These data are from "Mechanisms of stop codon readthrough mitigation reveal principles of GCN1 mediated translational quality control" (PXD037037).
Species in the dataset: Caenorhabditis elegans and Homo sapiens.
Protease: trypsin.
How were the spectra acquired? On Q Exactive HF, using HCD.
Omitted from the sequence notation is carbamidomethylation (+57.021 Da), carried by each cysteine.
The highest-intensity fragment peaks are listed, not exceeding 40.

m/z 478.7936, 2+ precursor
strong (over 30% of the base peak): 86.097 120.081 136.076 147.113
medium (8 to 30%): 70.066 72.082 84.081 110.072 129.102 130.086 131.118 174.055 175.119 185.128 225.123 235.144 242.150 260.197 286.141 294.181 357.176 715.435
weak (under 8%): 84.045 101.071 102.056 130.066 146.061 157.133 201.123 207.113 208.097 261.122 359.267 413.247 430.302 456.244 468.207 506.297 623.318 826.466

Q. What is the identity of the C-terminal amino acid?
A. The residue is lysine (K).

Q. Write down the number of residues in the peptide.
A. 9 residues long.

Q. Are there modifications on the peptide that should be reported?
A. Modifications to report: none.

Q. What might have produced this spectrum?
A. LQGEVAVLK (near certain, 99%)

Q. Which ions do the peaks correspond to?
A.
147.113: y_1
260.197: y_2
359.267: y_3
430.302: y_4
715.435: y_7
242.150: b_2
129.102: y_1-18
130.086: y_1-17
826.466: y_8-17
413.247: y_8-18(2+)
225.123: b_2-17
286.141: int GEV
357.176: int GEVA
72.082: imm V
84.045: imm E-18
84.081: imm K-17
86.097: imm L/I
101.071: imm Q
102.056: imm E

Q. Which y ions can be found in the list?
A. y1, y2, y3, y4 and y7.

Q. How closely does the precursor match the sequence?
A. The m/z calculates to 478.7924, so the error is +2.5 ppm.

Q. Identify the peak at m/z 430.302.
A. The ion at m/z 430.302 is y_4, corresponding to the last 4 residues (AVLK), charge 1+.

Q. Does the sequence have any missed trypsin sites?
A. It has none.